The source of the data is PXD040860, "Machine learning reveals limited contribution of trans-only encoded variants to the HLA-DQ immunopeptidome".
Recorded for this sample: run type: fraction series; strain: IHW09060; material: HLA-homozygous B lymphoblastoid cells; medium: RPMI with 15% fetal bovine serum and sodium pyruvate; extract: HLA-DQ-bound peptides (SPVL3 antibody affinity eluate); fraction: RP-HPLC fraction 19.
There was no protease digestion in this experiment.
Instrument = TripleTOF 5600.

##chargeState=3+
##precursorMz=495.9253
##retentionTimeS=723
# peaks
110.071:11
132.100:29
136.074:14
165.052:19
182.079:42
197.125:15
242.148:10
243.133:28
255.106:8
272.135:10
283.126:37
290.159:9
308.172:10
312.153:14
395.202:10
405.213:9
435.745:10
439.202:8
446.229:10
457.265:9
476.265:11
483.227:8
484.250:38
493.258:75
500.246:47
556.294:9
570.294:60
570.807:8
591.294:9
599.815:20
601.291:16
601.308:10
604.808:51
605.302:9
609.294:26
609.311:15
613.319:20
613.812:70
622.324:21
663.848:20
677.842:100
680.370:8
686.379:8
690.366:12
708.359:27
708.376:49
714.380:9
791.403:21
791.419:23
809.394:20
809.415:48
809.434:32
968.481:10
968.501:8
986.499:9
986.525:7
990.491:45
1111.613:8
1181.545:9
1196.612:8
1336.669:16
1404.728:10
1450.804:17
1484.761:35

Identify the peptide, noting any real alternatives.
- RDIDTLRDPGSQL (prob. 0.99)

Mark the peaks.
b_12++: 677.842
b_8++: 493.258
b_11++: 613.812
b_10++: 570.294
b_11-H2O++: 604.808
b_4: 500.246
y_1: 132.100
y_2-NH3: 243.133
b_12-H2O: 1336.669
b_5: 601.291
b_7++: 435.745
b_2: 272.135
b_8-NH3: 968.481
y_2-H2O: 242.148
b_11-NH3++: 605.302
b_6: 714.380
y_11-H2O: 1196.612
b_2-NH3: 255.106
a_6: 686.379
b_4-NH3: 483.227
y_9: 986.525

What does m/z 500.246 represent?
m/z 500.246 is assigned as b_4, that is, the first 4 residues (RDID), charge 1+.